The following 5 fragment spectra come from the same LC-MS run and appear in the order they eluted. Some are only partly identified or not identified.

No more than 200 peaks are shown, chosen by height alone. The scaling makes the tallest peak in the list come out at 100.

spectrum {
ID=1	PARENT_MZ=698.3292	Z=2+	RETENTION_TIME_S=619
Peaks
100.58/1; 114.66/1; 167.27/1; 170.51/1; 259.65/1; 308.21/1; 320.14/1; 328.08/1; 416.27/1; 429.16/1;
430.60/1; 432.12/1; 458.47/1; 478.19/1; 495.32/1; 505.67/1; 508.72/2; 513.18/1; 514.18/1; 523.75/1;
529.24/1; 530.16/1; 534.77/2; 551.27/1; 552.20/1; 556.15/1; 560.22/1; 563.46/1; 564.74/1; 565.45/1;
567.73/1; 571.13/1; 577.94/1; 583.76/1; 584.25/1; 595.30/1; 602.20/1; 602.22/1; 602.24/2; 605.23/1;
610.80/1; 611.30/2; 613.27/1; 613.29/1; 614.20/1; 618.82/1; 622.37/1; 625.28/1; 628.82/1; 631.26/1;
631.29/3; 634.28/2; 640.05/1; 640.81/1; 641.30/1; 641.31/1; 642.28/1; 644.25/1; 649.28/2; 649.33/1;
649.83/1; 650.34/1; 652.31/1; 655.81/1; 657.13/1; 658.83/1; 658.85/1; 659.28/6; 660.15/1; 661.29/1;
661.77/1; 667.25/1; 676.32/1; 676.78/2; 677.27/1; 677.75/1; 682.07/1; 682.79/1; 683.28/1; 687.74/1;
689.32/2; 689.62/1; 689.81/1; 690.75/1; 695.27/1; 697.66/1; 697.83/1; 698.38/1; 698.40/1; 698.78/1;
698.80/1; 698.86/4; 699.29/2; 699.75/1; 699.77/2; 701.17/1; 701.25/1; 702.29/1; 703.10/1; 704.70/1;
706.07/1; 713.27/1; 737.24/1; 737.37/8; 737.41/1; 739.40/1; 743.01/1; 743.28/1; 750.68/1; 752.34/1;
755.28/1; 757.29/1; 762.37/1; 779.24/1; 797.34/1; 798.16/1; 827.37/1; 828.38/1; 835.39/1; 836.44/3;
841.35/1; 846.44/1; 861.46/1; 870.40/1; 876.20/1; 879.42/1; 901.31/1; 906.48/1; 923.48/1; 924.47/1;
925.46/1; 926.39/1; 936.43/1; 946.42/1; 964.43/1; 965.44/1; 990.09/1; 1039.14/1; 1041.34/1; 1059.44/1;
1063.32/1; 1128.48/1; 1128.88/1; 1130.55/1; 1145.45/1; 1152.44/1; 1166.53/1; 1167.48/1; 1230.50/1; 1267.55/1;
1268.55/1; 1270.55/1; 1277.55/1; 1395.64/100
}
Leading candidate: KTY(+79.97)SVPAHQER
Confidence: 85%
Not ruled out: KTYS(+79.97)VPAHQER [10%]
The peaks do not settle the modification site.
Calculated mass: 1394.6344 Da | Protein: Holocytochrome c-type synthase (HCCS, P53701) | Taxon: Homo sapiens
Marked peaks (first sequence):
- 551.27: y4-H2O
- 560.22: b4
- 583.76: y9 2+
- 584.25: y9 2+ 13C
- 625.28: y10-H2O 2+
- 631.29: a5
- 634.28: y10 2+
- 649.33: precursor-H3PO4 2+
- 649.83: precursor-H3PO4 2+ 13C
- 650.34: precursor-H3PO4 2+ 13C2
- 659.28: b5
- 689.32: precursor-H2O 2+
- 689.81: precursor-H2O 2+ 13C
- 737.37: y6
- 827.37: b7
- 828.38: b7 13C
- 836.44: y7
- 923.48: y8
- 936.43: a8
- 946.42: b8-H2O
- 964.43: b8
- 1267.55: y10
- 1268.55: y10 13C
- 1395.64: precursor

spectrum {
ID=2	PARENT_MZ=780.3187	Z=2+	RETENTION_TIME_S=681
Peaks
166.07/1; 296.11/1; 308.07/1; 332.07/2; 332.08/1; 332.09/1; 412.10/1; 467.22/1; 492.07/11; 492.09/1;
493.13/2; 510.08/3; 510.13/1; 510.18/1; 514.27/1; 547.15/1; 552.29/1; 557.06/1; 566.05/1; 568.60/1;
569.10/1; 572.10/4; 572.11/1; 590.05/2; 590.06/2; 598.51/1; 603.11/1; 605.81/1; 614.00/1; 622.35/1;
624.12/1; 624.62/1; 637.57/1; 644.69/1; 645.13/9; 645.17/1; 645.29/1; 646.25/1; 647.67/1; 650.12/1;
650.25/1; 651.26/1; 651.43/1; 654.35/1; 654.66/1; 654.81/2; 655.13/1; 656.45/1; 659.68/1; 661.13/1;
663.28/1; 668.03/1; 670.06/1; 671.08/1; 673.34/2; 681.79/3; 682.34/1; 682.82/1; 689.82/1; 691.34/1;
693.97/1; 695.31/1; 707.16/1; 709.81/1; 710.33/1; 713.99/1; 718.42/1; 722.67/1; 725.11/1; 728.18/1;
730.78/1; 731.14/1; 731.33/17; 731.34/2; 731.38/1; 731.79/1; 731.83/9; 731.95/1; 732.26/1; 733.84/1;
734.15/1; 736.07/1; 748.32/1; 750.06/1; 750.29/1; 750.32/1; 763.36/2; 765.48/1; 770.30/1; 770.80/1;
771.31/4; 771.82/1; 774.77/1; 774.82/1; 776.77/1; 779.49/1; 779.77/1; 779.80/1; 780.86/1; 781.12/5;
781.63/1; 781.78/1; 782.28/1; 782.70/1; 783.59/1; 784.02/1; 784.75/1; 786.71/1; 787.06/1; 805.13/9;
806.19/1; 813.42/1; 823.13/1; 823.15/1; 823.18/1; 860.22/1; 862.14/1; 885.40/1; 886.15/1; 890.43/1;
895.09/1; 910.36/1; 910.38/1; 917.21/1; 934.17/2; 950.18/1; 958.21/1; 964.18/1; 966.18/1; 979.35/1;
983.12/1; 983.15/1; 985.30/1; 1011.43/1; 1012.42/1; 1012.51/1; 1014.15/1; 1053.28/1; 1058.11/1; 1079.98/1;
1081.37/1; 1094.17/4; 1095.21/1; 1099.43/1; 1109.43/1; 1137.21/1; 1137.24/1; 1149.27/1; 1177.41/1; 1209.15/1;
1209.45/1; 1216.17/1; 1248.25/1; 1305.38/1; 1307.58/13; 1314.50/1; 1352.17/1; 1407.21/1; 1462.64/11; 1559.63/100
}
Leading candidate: AT(+79.97)PAQTPRS(+79.97)EDAR
Confidence: 45%
Not ruled out: ATPAQT(+79.97)PRS(+79.97)EDAR [40%]
The peaks do not settle the modification site.
Protein: DNA replication licensing factor MCM4 (MCM4, P33991) | Taxon: Homo sapiens
Marked peaks (first sequence):
- 552.29: b6-H3PO4
- 645.29: y11-H2O 2+
- 650.25: b6
- 731.33: precursor-H3PO4 2+
- 771.31: precursor-H2O 2+
- 885.40: b8-H2O
- 910.38: y7
- 1011.43: y8
- 1307.58: y11
- 1314.50: b11
- 1559.63: precursor

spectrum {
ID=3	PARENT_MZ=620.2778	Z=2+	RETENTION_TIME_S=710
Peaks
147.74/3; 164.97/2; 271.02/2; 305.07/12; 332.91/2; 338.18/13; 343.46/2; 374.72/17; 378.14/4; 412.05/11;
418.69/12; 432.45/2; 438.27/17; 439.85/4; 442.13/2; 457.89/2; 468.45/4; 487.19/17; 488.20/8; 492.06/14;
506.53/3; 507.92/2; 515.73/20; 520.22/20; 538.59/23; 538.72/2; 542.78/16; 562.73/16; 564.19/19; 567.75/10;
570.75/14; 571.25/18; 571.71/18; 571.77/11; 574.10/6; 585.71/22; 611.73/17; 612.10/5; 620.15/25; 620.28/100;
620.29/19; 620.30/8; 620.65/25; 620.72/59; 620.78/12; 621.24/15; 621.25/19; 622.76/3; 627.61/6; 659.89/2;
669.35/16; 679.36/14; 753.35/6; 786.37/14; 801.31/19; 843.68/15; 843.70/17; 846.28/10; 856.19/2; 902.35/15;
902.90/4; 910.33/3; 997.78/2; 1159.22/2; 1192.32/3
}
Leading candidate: SIHTGEQPY(+79.97)K
Confidence: 90%
Calculated mass: 1238.5333 Da
Marked peaks:
- 338.18: b3
- 487.19: y3
- 488.20: y3 13C
- 520.22: y8 2+
- 538.72: b9-NH3 2+
- 567.75: y9-H2O 2+
- 753.35: b7
- 801.31: y6
- 902.35: y7

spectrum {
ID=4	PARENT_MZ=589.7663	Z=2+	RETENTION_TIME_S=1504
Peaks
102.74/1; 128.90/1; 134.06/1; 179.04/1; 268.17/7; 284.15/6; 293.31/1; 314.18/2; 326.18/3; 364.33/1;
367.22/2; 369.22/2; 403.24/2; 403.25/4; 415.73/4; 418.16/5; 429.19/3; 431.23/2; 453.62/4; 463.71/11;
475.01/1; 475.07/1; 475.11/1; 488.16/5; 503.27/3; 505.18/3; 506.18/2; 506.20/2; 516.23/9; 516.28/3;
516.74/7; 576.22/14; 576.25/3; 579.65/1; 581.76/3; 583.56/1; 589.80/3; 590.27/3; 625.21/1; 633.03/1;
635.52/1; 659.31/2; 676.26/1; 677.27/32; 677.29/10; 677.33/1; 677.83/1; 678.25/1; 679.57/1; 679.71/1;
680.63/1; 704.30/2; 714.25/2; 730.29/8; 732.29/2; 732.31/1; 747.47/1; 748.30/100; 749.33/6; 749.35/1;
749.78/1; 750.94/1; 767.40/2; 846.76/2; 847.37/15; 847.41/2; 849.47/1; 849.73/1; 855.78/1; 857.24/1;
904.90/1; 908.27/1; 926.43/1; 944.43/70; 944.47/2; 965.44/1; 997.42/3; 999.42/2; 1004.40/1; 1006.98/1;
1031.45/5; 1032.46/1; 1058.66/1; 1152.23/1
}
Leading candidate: FSPVATASY(+79.97)R
Confidence: 99%
Calculated mass: 1177.5169 Da | Protein: DNA-directed RNA polymerases I and III subunit RPAC1 (POLR1C, O15160) | Taxon: Homo sapiens
Marked peaks:
- 268.17: int. PVA
- 431.23: b4
- 463.71: y8-H2O 2+
- 505.18: y3
- 506.18: y3 13C
- 516.23: y9 2+
- 516.74: y9 2+ 13C
- 576.22: y4
- 677.27: y5
- 730.29: y6-H2O
- 748.30: y6
- 847.37: y7
- 944.43: y8
- 1004.40: b9
- 1031.45: y9
- 1032.46: y9 13C

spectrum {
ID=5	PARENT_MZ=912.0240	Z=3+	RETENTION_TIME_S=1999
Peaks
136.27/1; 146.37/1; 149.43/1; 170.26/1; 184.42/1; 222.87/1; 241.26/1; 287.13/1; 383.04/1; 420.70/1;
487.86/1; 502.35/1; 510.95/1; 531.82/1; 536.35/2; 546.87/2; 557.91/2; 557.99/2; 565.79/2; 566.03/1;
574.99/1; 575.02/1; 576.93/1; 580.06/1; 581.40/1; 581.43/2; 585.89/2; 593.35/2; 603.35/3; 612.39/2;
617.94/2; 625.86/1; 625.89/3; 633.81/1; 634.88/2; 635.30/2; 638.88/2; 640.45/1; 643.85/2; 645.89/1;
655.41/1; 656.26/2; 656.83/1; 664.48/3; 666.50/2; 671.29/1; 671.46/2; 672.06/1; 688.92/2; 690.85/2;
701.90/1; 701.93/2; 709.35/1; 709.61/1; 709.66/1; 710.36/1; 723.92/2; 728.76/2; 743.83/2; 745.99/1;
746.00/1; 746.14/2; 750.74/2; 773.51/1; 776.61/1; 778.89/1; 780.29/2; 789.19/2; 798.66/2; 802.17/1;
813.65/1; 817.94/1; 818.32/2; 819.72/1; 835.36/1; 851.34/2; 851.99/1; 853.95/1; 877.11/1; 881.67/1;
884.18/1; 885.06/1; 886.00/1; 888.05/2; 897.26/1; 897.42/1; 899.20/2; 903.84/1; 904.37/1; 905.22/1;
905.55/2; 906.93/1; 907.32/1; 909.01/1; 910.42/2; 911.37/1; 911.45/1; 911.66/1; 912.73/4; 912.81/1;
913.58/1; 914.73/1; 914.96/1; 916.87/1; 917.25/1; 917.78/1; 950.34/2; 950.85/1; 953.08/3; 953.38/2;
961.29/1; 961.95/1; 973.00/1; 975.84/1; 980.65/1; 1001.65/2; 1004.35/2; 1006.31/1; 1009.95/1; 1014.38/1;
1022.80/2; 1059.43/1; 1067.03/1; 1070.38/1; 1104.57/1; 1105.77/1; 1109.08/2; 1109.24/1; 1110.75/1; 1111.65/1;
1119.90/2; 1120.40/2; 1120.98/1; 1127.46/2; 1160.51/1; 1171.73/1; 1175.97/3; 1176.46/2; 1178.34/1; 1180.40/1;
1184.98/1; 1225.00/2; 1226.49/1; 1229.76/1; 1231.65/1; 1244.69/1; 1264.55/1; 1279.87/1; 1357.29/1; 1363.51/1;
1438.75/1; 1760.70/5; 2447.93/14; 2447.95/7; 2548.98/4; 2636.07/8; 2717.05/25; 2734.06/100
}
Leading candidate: GQTPLTEGS(+79.97)EDLDGHSDPEES(+79.97)FAR
Confidence: 35%
Not ruled out: GQTPLTEGSEDLDGHS(+79.97)DPEES(+79.97)FAR [25%]; GQTPLTEGS(+79.97)EDLDGHS(+79.97)DPEESFAR [25%]
The peaks do not settle the modification site.
Protein: Reticulophagy regulator 3 (RETREG3, Q86VR2) | Taxon: Homo sapiens
Marked peaks (first sequence):
- 287.13: b3
- 656.26: y11 2+
- 709.35: b7-H2O
- 818.32: y6
- 975.84: y16 2+
- 1004.35: y17 2+
- 2447.93: y21
- 2548.98: y22
- 2734.06: precursor

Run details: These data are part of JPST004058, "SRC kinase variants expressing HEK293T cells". Species of origin: Homo sapiens. HEK293T cells expressing GFP-fused SRC kinase domain variants were compared with GFP-only control cells. Phosphopeptides were enriched and analysed by phosphoproteomics to study the effects of the variants. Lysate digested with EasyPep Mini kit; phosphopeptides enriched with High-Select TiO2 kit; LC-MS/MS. Recorded for this sample: strain: HEK293T; material: cell lysate; extract: TiO2 phosphopeptide enrichment. Proteins were cut into peptides with trypsin.